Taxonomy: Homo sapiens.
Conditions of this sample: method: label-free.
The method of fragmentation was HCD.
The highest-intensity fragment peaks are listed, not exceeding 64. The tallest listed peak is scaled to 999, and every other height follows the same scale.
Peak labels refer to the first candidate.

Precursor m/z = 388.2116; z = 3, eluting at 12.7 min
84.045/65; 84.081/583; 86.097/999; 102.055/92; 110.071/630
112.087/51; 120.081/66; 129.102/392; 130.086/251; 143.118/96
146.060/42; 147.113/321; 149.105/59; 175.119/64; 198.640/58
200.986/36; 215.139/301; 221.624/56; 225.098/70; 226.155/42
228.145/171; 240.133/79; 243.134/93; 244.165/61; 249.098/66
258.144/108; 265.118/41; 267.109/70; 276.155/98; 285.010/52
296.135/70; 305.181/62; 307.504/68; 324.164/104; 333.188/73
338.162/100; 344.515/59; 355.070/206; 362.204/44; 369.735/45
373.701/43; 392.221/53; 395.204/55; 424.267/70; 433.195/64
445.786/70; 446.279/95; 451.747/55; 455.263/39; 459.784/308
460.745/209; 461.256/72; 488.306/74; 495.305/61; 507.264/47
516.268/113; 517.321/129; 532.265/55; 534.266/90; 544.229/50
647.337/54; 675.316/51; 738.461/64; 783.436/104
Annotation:
147.11,y1
276.16,y2
488.31,y4
783.44,y7
392.22,y7++
460.75,y8++
307.50,y8+++
243.13,b2
675.32,b6
338.16,b6++
129.10,y1-H2O
130.09,y1-NH3
258.14,y2-H2O
451.75,y8-H2O++
516.27,y9-H2O++
215.14,a2
225.10,int HS
249.10,int EH-H2O
267.11,int EH
296.14,int HSA
395.20,int SAHV
433.20,int HSAH
84.05,immonium E-H2O
84.08,immonium K-NH3
86.10,immonium L/I
102.06,immonium E
110.07,immonium H
Best candidate: LEHSAHVLEK 0.98
Modified residues: none
Theoretical neutral mass: 1161.6142 Da
Intensity explained: 65%
Backbone bonds with an ion: 5 of 9
Protein match: Poly [ADP-ribose] polymerase 1 (PARP1, P09874)
Taxon: Homo sapiens
Residues whose order the peaks leave open: L1-E2, S4-H6, V7-L8